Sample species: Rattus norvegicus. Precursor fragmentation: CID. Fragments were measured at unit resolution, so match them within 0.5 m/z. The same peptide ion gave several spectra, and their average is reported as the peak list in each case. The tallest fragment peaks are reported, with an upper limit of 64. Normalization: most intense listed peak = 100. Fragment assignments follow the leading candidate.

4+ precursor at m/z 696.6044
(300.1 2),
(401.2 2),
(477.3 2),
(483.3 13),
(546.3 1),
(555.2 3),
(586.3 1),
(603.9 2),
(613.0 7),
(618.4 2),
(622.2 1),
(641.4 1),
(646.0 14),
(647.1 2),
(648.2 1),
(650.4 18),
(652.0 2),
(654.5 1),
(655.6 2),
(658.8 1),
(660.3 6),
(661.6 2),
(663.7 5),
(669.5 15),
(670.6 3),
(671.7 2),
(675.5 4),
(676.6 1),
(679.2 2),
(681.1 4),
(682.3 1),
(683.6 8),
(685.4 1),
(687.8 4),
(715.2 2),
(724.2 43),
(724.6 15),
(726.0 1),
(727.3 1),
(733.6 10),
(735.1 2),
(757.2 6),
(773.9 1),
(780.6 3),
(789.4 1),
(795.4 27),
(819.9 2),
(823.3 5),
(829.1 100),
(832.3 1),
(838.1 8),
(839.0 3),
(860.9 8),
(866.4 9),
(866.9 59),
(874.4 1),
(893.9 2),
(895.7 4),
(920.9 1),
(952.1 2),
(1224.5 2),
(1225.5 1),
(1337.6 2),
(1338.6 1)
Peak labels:
675.5	y13++
724.2	y14++
483.3	y14+++
780.6	y15++
838.1	y16++
895.7	y17++
733.6	y21+++
757.2	y22+++
795.4	y23+++
866.9	y25+++
1224.5	b12
613.0	b12++
669.5	b13++
660.3	b13-H2O++
829.1	y24+++ or y16-H2O++
860.9	y25-NH3+++ or y25-H2O+++
1225.5	b12 13C
Potential peptides:
#1 DALTNAASHLDDLPGALSTLSDLHAHK [confident]
PTMs: none; Monoisotopic mass: 2782.3886 Da; Residues the ladder does not order: D1-A2, L3-T4, A7-L10, G15-K27